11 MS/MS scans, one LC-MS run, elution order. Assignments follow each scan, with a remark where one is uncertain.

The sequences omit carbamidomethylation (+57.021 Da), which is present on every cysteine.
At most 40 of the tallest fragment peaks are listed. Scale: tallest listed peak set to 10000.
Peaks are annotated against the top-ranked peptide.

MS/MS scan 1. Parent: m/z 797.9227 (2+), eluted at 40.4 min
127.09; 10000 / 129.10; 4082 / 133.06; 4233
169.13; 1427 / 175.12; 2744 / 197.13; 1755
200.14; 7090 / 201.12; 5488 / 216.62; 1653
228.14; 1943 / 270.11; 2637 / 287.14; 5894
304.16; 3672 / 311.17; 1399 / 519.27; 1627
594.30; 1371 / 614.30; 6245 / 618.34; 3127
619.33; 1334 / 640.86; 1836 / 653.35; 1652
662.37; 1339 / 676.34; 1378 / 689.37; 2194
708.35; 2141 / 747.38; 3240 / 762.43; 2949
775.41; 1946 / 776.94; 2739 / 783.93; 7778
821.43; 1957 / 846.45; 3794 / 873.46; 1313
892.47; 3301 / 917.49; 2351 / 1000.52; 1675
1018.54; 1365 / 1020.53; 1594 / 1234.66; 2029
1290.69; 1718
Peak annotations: no assignments
Proposed peptide: unidentified

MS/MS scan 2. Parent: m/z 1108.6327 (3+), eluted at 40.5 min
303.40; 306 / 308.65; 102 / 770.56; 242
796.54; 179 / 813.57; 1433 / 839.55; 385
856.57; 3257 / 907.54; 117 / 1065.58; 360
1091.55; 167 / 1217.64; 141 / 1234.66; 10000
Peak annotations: no assignments
Proposed peptide: not identified

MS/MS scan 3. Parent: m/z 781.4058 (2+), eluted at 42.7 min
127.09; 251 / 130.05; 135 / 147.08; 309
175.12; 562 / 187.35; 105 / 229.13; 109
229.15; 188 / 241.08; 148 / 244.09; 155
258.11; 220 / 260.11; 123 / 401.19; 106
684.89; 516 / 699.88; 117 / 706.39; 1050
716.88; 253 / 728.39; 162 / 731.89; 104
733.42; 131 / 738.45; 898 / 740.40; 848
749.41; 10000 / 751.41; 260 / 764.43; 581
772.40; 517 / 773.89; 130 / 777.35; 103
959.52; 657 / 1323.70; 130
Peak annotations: 175.12 is y1+ | 229.13 is y2-NH3+ | 684.89 is y13-CH4SO++ | 716.88 is y13++ | 733.42 is y7+ | 749.41 is parent-CH4SO++ | 772.40 is parent-H2O++ | 959.52 is y9+
Proposed peptide: EM[Oxidation]GLRPELTSSVAR (0.90)
Intensity explained: 68%
Order not fixed by the main ion series: M2-R5, P6-E7, L8-A13

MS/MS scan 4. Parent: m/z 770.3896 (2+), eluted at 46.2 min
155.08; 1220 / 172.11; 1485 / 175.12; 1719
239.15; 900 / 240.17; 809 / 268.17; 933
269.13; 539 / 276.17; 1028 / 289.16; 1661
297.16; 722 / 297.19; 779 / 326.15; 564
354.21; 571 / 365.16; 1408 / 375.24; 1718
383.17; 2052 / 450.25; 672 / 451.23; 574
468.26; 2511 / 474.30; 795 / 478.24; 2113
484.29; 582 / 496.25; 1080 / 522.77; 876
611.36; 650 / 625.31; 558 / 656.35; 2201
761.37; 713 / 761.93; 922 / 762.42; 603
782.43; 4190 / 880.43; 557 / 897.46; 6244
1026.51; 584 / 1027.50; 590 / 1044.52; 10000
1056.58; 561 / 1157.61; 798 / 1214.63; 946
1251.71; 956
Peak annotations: no assignments
Proposed peptide: unidentified

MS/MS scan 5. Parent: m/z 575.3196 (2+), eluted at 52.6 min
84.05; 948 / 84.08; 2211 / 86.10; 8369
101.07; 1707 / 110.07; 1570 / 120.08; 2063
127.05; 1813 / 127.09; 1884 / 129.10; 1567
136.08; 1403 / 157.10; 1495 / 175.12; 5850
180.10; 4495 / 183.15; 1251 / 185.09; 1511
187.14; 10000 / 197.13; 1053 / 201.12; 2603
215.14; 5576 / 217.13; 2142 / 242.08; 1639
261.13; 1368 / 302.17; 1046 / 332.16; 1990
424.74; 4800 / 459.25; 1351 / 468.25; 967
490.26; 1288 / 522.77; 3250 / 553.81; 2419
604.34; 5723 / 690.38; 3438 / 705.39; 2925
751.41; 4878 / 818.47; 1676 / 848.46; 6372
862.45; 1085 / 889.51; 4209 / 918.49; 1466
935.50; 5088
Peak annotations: 86.10 is Imm-L/I | 175.12 is y1+ | 197.13 is b2-CH4SO+ | 261.13 is b2+ | 332.16 is b3+ | 705.39 is y7+ | 818.47 is y8+ | 889.51 is y9+
Proposed peptide: IM[Oxidation]ALSSVGSLR (0.99)
Intensity explained: 24%
Order not fixed by the main ion series: I1-M2, S5-L10

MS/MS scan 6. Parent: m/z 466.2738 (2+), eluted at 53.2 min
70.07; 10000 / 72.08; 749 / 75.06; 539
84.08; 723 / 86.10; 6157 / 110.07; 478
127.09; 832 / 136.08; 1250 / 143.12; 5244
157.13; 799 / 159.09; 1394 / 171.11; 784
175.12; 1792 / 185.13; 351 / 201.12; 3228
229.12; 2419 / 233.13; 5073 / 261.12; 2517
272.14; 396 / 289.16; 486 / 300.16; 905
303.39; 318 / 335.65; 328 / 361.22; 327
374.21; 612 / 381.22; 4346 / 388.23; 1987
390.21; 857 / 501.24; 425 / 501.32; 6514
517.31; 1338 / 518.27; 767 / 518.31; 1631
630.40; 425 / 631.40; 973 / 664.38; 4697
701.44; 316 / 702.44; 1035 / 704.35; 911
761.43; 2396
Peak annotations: 70.07 is Imm-P | 72.08 is Imm-V | 86.10 is Imm-L/I | 136.08 is Imm-Y | 143.12 is a2+ | 171.11 is b2+ | 175.12 is y1+ | 233.13 is internal PY-CO | 261.12 is internal PY | 272.14 is y2-NH3+ | 289.16 is y2+ | 374.21 is internal IPY | 381.22 is y6++ | 388.23 is y3+ | 501.32 is y4+ | 664.38 is y5+ | 761.43 is y6+
Proposed peptide: GIPYLVNR (0.98)
Intensity explained: 72%
Order not fixed by the main ion series: G1-I2
Another precursor seems to contribute: DLALGVVSR [z=2] - 229.12 is b2+ | 300.16 is b3+ | 361.22 is y3+ | 517.31 is y5+ | 630.40 is y6+ | 701.44 is y7+

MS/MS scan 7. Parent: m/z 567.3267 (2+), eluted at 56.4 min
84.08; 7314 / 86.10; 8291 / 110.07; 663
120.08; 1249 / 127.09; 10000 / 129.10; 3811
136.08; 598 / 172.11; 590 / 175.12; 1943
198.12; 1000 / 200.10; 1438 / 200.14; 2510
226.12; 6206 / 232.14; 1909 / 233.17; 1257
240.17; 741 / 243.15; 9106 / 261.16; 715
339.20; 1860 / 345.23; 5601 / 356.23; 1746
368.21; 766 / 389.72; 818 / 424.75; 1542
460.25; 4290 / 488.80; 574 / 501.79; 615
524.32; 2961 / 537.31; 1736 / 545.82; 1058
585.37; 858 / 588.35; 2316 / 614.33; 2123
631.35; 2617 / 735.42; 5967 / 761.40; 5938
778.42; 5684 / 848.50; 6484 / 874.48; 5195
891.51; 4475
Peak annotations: 84.08 is Imm-K-NH3 | 86.10 is Imm-L/I | 120.08 is Imm-F | 175.12 is y1+ | 226.12 is b2-NH3+ | 232.14 is y2+ | 243.15 is b2+ | 501.79 is y9-NH3++ | 588.35 is b5+ | 874.48 is y8-NH3+ | 891.51 is y8+
Proposed peptide: NKVFVNISGR (0.65)

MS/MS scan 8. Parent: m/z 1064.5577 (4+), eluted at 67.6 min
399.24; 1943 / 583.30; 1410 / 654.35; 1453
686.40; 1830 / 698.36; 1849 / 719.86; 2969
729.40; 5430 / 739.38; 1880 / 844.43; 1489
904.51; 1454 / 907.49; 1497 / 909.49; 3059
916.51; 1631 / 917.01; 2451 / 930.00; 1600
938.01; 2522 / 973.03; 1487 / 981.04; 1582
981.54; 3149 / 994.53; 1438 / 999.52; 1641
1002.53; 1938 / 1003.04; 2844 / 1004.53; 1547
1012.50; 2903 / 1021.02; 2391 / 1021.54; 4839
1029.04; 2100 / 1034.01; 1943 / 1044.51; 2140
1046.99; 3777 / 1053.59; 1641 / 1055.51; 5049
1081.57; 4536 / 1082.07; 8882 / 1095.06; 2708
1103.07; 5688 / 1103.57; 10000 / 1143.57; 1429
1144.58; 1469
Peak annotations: no assignments
Proposed peptide: none found

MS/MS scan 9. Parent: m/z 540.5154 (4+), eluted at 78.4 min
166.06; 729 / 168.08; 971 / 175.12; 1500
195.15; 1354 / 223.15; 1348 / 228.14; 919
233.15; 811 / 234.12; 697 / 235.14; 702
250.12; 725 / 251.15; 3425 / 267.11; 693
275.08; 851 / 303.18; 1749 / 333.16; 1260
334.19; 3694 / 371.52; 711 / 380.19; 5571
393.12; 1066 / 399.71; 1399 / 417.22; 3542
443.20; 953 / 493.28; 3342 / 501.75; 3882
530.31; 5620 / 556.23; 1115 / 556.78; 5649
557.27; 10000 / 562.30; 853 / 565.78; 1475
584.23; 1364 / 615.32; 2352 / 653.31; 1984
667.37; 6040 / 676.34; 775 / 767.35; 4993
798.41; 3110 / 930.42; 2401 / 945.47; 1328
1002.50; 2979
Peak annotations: 175.12 is y1+ | 228.14 is internal VQ | 251.15 is b2+ | 267.11 is internal HE | 275.08 is internal CN | 303.18 is y2+ | 333.16 is internal QGF | 334.19 is y5++ | 380.19 is b3+ | 399.71 is y6++ | 417.22 is y3+ | 493.28 is b4+ | 501.75 is y8++ | 530.31 is y4+ | 557.27 is y9-NH3++ | 565.78 is y9++ | 615.32 is y10++ | 653.31 is b5+ | 667.37 is y5+ | 767.35 is b6+ | 798.41 is y6+ | 930.42 is b7+ | 945.47 is y7+ | 1002.50 is y8+
Proposed peptide: IHEICNYVQGFMHLNQR (0.99)
Intensity explained: 79%
Order not fixed by the main ion series: I1-H2

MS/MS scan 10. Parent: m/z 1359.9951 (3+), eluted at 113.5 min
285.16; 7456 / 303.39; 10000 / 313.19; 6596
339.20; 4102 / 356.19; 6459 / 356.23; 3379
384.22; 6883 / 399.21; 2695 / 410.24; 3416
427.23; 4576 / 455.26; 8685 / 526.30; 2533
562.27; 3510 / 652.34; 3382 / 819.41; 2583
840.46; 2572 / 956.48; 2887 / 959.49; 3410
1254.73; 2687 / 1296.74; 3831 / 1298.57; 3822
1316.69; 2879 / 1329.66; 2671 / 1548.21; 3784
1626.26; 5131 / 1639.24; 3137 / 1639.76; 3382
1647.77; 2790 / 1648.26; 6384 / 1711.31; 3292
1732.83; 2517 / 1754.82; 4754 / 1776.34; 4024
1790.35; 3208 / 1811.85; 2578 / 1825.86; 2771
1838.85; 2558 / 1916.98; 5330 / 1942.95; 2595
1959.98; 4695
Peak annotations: 285.16 is internal AAAA | 313.19 is b4+ | 356.23 is a5+ | 384.22 is b5+ | 399.21 is y3+ | 455.26 is b6+ | 526.30 is b7+ | 562.27 is y4+ | 652.34 is b9-H2O+ | 819.41 is y6+ | 956.48 is y7+ | 1639.76 is y29-NH3++ | 1648.26 is y29++ | 1838.85 is y34-H2O++ | 1916.98 is y15+
Proposed peptide: AAVAAAASGISVCM[Oxidation]ATGNSNAGVNGWYLSQLLHKEYHSR (0.90)
Intensity explained: 42%
Order not fixed by the main ion series: A1-A4, S8-I10, S11-N24, G25-L32, K34-E35, H37-R39

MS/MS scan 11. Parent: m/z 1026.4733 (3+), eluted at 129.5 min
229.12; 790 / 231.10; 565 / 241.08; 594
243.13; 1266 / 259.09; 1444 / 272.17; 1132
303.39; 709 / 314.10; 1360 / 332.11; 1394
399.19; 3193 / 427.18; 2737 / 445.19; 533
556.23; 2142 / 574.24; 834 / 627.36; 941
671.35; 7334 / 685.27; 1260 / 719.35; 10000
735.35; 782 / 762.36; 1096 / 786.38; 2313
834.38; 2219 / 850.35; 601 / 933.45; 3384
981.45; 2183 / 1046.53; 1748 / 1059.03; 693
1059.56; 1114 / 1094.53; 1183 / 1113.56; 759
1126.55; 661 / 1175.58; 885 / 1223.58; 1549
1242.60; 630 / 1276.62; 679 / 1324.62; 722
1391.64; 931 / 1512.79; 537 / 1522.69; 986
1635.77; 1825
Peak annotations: no assignments
Proposed peptide: unidentified

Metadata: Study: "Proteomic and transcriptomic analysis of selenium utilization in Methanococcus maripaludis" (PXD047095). The specimen is from Methanococcus maripaludis. Sample details: strain: JJ (DSM 2067); genome: CP026606; material: cells; medium: McSe medium. Digestion: trypsin. The spectra come from Q Exactive, and fragmentation was by HCD.